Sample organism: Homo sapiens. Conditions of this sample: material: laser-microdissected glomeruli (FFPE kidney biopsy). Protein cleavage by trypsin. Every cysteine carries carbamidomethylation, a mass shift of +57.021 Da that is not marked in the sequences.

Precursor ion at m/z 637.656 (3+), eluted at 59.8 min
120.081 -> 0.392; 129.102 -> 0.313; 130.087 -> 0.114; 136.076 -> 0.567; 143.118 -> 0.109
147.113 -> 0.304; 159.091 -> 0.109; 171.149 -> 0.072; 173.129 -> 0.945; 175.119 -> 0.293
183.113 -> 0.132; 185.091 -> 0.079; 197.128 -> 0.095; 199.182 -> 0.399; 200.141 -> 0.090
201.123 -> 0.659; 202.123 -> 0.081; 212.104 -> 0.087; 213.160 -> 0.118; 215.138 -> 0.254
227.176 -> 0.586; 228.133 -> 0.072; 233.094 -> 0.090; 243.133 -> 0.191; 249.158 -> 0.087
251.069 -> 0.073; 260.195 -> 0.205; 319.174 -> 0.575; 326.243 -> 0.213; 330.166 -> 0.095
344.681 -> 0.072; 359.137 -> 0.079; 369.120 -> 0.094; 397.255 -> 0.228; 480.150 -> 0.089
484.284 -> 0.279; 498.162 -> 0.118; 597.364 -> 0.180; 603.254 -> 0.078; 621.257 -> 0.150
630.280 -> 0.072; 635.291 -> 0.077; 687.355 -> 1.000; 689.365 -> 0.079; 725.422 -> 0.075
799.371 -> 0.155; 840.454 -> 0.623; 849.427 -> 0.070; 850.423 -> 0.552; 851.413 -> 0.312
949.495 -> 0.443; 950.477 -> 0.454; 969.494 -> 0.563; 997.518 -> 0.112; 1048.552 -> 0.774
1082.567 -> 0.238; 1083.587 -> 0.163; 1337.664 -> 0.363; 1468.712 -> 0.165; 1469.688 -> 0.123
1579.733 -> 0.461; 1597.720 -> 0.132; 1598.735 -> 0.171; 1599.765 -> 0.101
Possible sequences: {"ISIEMN(-nh3)GTLEDQLSHLK": "likely, 70%"}
Observed mass: 1909.946 Da
Matched peaks:
147.113  y1
260.195  y2
397.255  y3
484.284  y4
597.364  y5
725.422  y6
840.454  y7
969.494  y8
1082.567  y9
1337.664  y12
1468.712  y13
1597.720  y14
799.371  y14^2+
201.123  b2
129.102  y1-H2O
130.087  y1-NH3
1579.733  y14-H2O
183.113  b2-H2O
173.129  a2
330.166  int SIE
1598.735  y14 13C